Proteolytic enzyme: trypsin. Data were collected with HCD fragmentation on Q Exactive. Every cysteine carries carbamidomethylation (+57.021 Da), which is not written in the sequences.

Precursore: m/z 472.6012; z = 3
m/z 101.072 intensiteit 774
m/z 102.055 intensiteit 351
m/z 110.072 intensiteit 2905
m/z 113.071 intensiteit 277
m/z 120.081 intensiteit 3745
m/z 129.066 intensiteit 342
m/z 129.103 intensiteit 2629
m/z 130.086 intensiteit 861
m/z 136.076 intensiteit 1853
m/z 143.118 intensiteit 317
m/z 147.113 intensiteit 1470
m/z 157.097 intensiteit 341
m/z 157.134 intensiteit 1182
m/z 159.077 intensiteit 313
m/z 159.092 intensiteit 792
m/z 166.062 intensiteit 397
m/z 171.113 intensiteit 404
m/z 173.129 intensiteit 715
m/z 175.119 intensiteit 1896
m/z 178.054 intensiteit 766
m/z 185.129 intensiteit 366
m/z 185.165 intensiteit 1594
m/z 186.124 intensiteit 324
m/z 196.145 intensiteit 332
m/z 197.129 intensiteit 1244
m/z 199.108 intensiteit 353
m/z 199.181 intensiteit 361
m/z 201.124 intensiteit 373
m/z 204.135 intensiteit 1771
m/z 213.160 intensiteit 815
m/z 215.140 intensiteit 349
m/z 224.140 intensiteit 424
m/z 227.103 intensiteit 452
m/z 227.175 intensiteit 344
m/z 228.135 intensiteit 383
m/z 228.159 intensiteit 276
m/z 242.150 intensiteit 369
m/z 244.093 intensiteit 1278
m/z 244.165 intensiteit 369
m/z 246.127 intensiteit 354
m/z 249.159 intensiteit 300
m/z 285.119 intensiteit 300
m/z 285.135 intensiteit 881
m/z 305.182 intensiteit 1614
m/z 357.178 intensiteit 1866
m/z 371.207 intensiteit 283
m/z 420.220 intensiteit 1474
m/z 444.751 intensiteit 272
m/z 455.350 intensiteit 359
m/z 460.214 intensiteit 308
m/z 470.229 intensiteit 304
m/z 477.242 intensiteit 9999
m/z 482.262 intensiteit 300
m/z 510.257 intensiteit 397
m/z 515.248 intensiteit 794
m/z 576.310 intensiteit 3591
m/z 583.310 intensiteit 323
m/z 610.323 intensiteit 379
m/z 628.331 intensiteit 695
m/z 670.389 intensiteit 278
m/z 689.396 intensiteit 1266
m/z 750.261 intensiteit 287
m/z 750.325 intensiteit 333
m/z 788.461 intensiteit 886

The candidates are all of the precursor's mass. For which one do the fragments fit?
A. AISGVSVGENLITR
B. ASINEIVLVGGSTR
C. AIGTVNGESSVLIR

B fits best. b and y ions that find a matching peak: 2 for A, 9 for B and 3 for C.

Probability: 0.99
Annotation: 102.055 (Imm-E) | 159.077 (b2+) | 175.119 (y1+) | 244.165 (a3+) | 357.178 (internal-INE) | 420.220 (y4+) | 460.214 (y5-NH3+) | 477.242 (y5+) | 515.248 (b5+) | 576.310 (y6+) | 610.323 (b6-H2O+) | 628.331 (b6+) | 689.396 (y7+) | 788.461 (y8+)